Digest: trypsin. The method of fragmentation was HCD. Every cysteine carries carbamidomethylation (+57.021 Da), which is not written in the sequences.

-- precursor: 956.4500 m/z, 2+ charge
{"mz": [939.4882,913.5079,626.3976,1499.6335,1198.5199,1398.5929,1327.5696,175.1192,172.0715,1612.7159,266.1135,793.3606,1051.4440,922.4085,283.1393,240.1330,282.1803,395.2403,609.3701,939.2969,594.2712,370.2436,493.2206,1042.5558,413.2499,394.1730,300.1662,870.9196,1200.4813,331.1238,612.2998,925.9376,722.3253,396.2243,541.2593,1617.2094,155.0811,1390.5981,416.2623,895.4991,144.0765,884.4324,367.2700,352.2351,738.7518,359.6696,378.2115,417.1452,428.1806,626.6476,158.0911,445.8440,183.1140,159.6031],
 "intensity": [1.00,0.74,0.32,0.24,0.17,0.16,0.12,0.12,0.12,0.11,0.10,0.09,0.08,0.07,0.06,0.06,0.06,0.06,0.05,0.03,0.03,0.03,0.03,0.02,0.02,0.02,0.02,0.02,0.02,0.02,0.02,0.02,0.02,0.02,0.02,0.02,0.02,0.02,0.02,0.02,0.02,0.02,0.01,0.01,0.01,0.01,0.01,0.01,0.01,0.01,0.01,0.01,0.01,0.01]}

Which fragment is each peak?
[(175.1192, "y1 +R"), (493.2206, "y4 +SAC"), (594.2712, "y5 +T"), (722.3253, "y6 +Q"), (793.3606, "y7 +A"), (922.4085, "y8 +E"), (1051.4440, "y9 +E"), (1198.5199, "y10 +F"), (1327.5696, "y11 +E"), (1398.5929, "y12 +A"), (1499.6335, "y13 +T"), (1612.7159, "y14 +L"), (870.9196, "y15++ +K"), (172.0715, "b1 +[Carbamyl]-Q"), (300.1662, "b2 +K"), (413.2499, "b3 +L"), (158.0911, "y1-NH3"), (283.1393, "b2-NH3"), (395.2403, "b3-H2O"), (396.2243, "b3-NH3"), (144.0765, "a1")]

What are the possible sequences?
[Carbamyl]-QKLTAEFEEAQTSACR
Reliability: 0.99
Lower-ranked matches: none

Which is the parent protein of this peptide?
Ribosome-binding protein 1 (RRBP1, Q9P2E9), residues 1309 to 1324.